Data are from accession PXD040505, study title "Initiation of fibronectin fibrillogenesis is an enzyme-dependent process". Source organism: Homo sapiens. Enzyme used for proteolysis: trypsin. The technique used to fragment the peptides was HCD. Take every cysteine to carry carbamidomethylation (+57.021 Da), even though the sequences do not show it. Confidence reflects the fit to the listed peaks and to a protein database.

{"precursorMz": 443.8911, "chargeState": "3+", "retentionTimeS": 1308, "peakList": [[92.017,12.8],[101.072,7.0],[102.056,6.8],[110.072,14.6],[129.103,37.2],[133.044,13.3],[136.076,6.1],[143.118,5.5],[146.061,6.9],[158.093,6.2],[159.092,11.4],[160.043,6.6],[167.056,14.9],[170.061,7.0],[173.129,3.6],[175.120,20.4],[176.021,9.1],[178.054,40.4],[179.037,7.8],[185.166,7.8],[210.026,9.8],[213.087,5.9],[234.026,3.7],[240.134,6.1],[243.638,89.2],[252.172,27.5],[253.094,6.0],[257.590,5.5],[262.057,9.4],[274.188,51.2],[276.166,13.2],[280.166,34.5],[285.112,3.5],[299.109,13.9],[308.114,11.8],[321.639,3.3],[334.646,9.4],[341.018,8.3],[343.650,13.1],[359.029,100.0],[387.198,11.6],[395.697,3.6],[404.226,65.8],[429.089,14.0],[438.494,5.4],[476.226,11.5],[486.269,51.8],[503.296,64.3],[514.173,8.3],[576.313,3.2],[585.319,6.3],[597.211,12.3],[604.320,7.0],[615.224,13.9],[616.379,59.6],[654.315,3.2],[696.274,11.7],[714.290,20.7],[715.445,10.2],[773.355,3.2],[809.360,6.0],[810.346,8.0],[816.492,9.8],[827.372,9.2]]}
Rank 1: CTDHTVLVQTR [0.99]
Modifications: only the fixed ones; Chemical formula: C54H92N18O19S; Share of listed intensity explained: 52%; Cleavages seen: 8 of 10; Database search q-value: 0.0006; Protein match: Fibronectin (FN1, P02751); Species: Homo sapiens; Peptide ends: one end was not made by the enzyme
Peak annotations: 101.072 = immonium Q; 110.072 = immonium H; 133.044 = a1; 158.093 = y1-NH3; 175.120 = y1; 243.638 = y4-NH3++; 253.094 = internal-DH; 257.590 = b4++; 276.166 = y2; 299.109 = b5-H2O++; 308.114 = b5++; 387.198 = y3-NH3; 404.226 = y3; 486.269 = y4-NH3; 503.296 = y4; 514.173 = b4; 576.313 = y10-H2O++; 585.319 = y10++; 597.211 = b5-H2O; 615.224 = b5; 616.379 = y5; 696.274 = b6-H2O; 714.290 = b6; 715.445 = y6; 809.360 = b7-H2O; 816.492 = y7; 827.372 = b7